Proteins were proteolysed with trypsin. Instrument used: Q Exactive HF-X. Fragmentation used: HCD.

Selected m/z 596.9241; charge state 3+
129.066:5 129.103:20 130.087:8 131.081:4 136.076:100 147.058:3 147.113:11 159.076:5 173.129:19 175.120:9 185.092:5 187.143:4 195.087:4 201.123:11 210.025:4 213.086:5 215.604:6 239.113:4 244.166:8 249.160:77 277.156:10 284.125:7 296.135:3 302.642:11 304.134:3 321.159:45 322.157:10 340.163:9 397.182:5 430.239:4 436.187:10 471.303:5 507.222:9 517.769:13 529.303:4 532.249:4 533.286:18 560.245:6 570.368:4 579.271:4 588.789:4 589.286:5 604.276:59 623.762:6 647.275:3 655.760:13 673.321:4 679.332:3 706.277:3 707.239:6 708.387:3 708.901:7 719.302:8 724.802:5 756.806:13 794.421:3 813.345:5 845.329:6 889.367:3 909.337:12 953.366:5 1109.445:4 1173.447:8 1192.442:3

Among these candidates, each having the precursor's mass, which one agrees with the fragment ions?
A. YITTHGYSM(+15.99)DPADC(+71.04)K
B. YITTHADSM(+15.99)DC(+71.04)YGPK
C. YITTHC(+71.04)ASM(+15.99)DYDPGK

Candidate A, YITTHGYSM(+15.99)DPADC(+71.04)K. How many b and y ions match? 15 for A, 8 for B and 8 for C.

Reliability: good, 90%
Interpreted peaks:
* 129.103 = y1-H2O
* 130.087 = y1-NH3
* 136.076 = immonium Y
* 147.113 = y1
* 185.092 = int DP-CO
* 195.087 = int HG
* 213.086 = int DP
* 239.113 = int TH
* 249.160 = a2
* 277.156 = b2
* 284.125 = int DPA
* 296.135 = int THG
* 302.642 = y5^2
* 304.134 = y2-NH3
* 321.159 = y2
* 340.163 = int TTH
* 397.182 = int TTHG
* 436.187 = y3
* 507.222 = y4
* 604.276 = y5
* 623.762 = y11-CH4SO^2
* 655.760 = y11^2
* 673.321 = b6
* 706.277 = y12^2
* 719.302 = y6
* 756.806 = y13^2
* 813.345 = y14^2
* 889.367 = y8-CH4SO
* 953.366 = y8
* 1173.447 = y10